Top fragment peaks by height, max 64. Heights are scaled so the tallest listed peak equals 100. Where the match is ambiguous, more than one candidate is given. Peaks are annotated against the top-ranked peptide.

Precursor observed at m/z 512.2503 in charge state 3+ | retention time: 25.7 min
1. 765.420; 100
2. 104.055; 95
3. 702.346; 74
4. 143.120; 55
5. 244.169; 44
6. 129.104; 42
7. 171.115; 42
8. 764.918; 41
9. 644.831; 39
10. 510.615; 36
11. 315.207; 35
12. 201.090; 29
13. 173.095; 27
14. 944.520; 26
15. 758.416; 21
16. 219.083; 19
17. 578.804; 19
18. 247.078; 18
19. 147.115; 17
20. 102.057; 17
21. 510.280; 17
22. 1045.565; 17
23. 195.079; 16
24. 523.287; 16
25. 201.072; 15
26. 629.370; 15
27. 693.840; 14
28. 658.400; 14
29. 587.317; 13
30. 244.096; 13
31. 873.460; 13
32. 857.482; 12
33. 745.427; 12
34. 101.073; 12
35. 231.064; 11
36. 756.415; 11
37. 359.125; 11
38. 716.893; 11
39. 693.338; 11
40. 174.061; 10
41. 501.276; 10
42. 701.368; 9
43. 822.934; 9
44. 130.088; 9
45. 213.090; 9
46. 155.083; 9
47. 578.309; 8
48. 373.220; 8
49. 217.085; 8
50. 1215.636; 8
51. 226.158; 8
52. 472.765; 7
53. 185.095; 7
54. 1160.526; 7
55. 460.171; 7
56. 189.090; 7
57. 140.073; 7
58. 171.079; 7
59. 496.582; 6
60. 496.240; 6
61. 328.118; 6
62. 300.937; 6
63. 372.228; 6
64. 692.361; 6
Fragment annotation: 101.073 imm Q, 102.057 imm E, 104.055 imm M, 129.104 y1-H2O, 130.088 y1-NH3, 147.115 y1, 219.083 a2, 226.158 y2-H2O, 244.169 y2, 247.078 b2, 359.125 internal DDQ, 372.228 y3, 460.171 internal DDQT, 472.765 y8²⁺, 501.276 y4, 523.287 y9²⁺, 578.309 y10-H2O²⁺, 578.804 y10-NH3²⁺, 587.317 y10²⁺, 629.370 y5, 644.831 y11²⁺, 693.338 y12-H2O²⁺, 693.840 y12-NH3²⁺, 702.346 y12²⁺, 758.416 y6, 857.482 y7, 944.520 y8, 1045.565 y9
Best candidate: MDDQTSVEKEQPK [fairly confident]
Chemical formula: C62H103N17O26S | Monoisotopic mass: 1533.6981 Da | Precursor mass error: +20.2 ppm | Intensity explained: 49% | Backbone bonds with an ion: 12 of 12 | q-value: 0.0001 | Precursor neutral mass: 1533.729 Da

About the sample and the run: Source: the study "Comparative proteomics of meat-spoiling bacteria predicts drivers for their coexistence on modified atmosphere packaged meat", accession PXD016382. Protease for the digest: trypsin. Acquisition: HCD on Q Exactive HF-X.